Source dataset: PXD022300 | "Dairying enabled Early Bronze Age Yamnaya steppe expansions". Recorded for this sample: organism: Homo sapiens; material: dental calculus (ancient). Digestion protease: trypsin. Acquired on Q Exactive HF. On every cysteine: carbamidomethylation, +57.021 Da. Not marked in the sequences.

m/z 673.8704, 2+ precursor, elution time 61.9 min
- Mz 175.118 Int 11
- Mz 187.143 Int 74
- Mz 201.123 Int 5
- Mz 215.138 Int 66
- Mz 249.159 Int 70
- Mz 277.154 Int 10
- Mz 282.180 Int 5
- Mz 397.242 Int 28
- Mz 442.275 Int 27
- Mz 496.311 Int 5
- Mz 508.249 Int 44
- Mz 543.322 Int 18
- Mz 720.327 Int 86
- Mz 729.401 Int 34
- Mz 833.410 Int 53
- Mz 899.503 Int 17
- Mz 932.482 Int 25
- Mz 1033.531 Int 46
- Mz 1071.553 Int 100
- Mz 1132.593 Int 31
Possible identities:
#1 TIVTVIPDFGER (confidence 99%)
Modified residues: none
Molecular formula: C61H99N15O19
Monoisotopic mass: 1345.7242 Da
Error: +1.5 ppm
Matched intensity: 63%
Bonds covered: 7 of 11
Measured neutral mass: 1345.726 Da
Peak annotations: y6 = 720.327 | a2 = 187.143 | b2 = 215.138 | y7 = 833.410 | y9 = 1033.531 | y4 = 508.249 | y10 = 1132.593 | b4-H2O = 397.242 | y8 = 932.482 | y1 = 175.118 | b5-H2O = 496.311 | int VT = 201.123